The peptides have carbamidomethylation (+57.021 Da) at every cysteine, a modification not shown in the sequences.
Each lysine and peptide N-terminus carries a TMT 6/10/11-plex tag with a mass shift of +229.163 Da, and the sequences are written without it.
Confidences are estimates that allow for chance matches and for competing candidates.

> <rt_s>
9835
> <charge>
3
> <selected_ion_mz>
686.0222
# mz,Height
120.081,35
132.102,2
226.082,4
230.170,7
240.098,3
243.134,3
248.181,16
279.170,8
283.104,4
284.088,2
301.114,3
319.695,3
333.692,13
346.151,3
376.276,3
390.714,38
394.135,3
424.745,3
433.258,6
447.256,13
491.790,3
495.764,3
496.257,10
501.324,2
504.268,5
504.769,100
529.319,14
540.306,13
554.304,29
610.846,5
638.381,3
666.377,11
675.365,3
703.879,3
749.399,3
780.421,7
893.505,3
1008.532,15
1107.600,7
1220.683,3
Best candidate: LGEHNIDVLEGNEQFI
Conf.: 0.99
Modified residues: only the fixed ones
Matched intensity: 83%
Bond coverage: 11 of 15
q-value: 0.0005
Measured neutral mass: 2055.045 Da
Cleavage: one end was not made by the enzyme
Peaks accounted for:
Imm-F	120.081
y1	132.102
cleaved tag	230.170
internal LE	243.134
y2	279.170
internal EGN-H2O	283.104
internal EGN	301.114
b4^2	333.692
b5^2	390.714
b6^2	447.256
b7-H2O^2	495.764
b7-NH3^2	496.257
a3	501.324
b7^2	504.769
b3	529.319
b8^2	554.304
b9^2	610.846
a4	638.381
b4	666.377
b10^2	675.365
b11^2	703.879
b5	780.421
b6	893.505
b7	1008.532
b8	1107.600
b9	1220.683

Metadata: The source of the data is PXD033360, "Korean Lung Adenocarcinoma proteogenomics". Biological source: Homo sapiens. Sample conditions: material: lung tissue; clinical group: never-smoker lung adenocarcinoma without EGFR or ALK alteration; extract: tryptic peptides, high-pH reversed-phase fraction, global proteome; fraction: 21. The digesting enzyme was trypsin. Tandem mass spectra were obtained on Q Exactive by means of HCD fragmentation.